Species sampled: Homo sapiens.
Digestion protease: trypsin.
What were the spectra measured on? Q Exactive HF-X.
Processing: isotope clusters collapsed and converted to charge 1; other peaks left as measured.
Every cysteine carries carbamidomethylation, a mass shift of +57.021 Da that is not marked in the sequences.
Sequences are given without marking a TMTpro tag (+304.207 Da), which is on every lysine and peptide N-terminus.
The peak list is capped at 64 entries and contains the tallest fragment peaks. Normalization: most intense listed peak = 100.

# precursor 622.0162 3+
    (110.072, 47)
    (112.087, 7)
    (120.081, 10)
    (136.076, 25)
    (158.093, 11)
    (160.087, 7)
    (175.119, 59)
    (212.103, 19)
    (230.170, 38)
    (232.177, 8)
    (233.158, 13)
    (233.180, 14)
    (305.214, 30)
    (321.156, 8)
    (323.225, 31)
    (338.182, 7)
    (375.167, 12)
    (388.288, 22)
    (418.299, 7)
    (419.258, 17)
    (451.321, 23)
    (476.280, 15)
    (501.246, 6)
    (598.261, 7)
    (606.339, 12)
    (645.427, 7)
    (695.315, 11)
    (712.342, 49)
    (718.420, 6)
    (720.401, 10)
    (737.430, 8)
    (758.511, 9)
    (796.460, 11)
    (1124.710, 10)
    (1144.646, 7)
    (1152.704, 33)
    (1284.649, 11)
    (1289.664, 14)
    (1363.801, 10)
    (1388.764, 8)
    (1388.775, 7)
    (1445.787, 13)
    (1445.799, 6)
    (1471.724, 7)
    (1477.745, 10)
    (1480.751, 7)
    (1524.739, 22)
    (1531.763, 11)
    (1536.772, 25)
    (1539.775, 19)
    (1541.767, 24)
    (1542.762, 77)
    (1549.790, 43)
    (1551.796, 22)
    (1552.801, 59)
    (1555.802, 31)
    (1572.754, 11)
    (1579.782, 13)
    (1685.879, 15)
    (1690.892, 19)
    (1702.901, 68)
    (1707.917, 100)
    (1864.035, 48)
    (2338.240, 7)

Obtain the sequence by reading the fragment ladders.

For the precursor at m/z 622.0162 in charge state 3+, the neutral mass is 1863.027 Da.

y fragments, read from the C-terminus, starting with one water and one proton (19.018):
y1 175.119: +156.101 = R
y2 338.182: +163.063 = Y
y3 501.246: +163.064 = Y
y5 712.342: +211.096 = a gap that could be N + P
y6 1144.646: +432.304 = K(+304.21)
y8 1388.764: +244.118 = a gap that could be F + P, or L/I + M
y9 1445.787: +57.023 = G
The last y ion falls 418.25 short of MH+, which corresponds to N with the terminal +304.21

The b ions, taken from the N-terminus, build up from a proton (1.007):
b1 419.258: +418.251 = N with the terminal +304.21
b2 476.280: +57.022 = G
b4 720.401: +244.121 = a gap that could be F + P, or L/I + M
b5 1152.704: +432.303 = K(+304.21)
b7 1363.801: +211.097 = a gap that could be N + P
Difference between MH+ less water and the last b ion: 482.22 = unidentified residues

From these steps alone: NG<244.121>K<211.097>YYR.

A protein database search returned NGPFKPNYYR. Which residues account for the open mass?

244.121 Da is PF, whose residues add up to 244.121.
211.097 Da is PN, whose residues add up to 211.096.
Its calculated mass is 1863.029 Da, and the precursor gives 1863.027.

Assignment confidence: confident
Fragment assignments:
112.087 → imm. R-NH3
120.081 → imm. F
136.076 → imm. Y
158.093 → y(1)-NH3
175.119 → y(1)
305.214 → tag ion
321.156 → y(2)-NH3
338.182 → y(2)
375.167 → int(PNY)
419.258 → b(1)
476.280 → b(2)
501.246 → y(3)
598.261 → y(4)-NH3
695.315 → y(5)-NH3
712.342 → y(5)
720.401 → b(4)
1124.710 → a(5)
1144.646 → y(6)
1152.704 → b(5)
1363.801 → b(7)
1388.764 → y(8)
1445.787 → y(9)
1864.035 → prec